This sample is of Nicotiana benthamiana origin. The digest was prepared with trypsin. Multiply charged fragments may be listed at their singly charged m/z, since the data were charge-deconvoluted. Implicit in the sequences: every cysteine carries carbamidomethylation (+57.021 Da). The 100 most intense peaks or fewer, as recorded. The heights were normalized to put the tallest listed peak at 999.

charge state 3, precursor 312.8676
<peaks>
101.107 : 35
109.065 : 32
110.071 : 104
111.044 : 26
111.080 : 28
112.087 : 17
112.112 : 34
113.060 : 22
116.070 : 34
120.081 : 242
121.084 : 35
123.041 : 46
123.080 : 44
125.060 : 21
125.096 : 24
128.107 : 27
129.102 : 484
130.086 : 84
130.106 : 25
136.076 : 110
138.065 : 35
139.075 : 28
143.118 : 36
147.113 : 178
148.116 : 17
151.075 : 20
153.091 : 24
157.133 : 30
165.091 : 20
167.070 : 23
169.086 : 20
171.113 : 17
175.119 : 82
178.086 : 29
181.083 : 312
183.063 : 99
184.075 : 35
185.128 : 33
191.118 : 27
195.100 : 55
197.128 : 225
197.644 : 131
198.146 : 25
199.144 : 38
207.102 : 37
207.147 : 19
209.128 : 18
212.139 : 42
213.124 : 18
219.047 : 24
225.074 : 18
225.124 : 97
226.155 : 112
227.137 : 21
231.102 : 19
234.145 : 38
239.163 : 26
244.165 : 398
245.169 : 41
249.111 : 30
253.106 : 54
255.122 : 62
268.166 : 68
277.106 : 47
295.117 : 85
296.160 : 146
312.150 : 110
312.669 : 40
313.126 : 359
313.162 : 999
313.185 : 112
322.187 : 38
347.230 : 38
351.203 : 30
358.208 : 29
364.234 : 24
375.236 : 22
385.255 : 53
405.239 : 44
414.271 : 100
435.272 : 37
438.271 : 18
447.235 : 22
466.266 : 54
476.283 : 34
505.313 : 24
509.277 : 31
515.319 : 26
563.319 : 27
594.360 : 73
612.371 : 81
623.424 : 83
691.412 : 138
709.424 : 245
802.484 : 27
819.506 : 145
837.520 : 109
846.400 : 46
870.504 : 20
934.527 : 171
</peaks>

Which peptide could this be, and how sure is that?
VKPPTGIPK
Assignment confidence: near certain, 99%

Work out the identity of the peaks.
K immonium at 101.107; y(1)-H2O at 129.102; y(1)-NH3 at 130.086; y(1)-H2O isotope at 130.106; y(1) at 147.113; y(1) isotope at 148.116; y(2)-H2O at 226.155; y(2)-NH3 at 227.137; y(2) at 244.165; y(2) isotope at 245.169; GIP internal at 268.166; PPT internal at 296.160; y(4) at 414.271; PPTGI internal at 466.266; b(5)-H2O at 505.313; y(5) at 515.319; b(6)-NH3 at 563.319; y(6)-H2O at 594.360; y(6) at 612.371; y(7)-H2O at 691.412; y(7) at 709.424; y(8)-H2O at 819.506; y(8) at 837.520

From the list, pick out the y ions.
y1, y2, y4, y5, y6, y7 and y8.

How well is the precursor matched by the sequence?
m/z (calc) = 312.8674; error = +0.6 ppm.